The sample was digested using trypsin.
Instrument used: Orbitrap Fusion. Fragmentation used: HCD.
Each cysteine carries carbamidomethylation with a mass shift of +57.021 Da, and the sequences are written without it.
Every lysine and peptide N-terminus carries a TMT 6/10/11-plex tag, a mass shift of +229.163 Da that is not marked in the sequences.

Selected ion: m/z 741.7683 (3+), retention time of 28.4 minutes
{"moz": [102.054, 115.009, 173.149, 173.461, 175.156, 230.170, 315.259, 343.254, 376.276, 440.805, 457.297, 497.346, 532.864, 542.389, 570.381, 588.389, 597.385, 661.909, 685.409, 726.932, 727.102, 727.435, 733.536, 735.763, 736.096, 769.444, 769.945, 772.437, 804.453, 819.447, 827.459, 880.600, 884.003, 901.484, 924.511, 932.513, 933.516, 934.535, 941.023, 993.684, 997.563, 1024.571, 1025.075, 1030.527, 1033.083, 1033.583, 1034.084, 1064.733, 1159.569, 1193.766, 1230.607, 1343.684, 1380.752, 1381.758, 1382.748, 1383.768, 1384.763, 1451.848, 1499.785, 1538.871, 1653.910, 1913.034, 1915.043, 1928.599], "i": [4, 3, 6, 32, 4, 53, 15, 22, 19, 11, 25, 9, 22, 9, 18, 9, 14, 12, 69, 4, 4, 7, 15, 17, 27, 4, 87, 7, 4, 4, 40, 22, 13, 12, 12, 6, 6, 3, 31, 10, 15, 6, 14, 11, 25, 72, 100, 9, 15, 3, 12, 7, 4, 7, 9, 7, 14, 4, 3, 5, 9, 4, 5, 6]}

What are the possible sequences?
1) INLN[+0.9840]SEEEALFKK (prob. 0.99)

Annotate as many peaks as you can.
y1	376.276
y2	733.536
y3	880.600
y3++	440.805
y4	993.684
y4++	497.346
y5	1064.733
y5++	532.864
y6	1193.766
y6++	597.385
y7++	661.909
y8	1451.848
y9	1538.871
y9++	769.945
y10	1653.910
y10++	827.459
y11++	884.003
y12++	941.023
b1	343.254
b2	457.297
b3	570.381
b4	685.409
b5	772.437
b6	901.484
b7	1030.527
b8	1159.569
b9	1230.607
b10	1343.684
b12++	924.511
y12-NH3++	932.513
a1	315.259
a3	542.389
precursor-H2O+++	735.763
precursor-NH3+++	736.096
immonium E	102.054
intact tag	230.170

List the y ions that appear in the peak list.
y1, y2, y3, y4, y5, y6, y7, y8, y9, y10, y11 and y12.

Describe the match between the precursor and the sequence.
The theoretical value, m/z 741.7662, yields a relative error of +2.9 ppm.

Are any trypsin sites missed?
Total missed: 1 (after K12).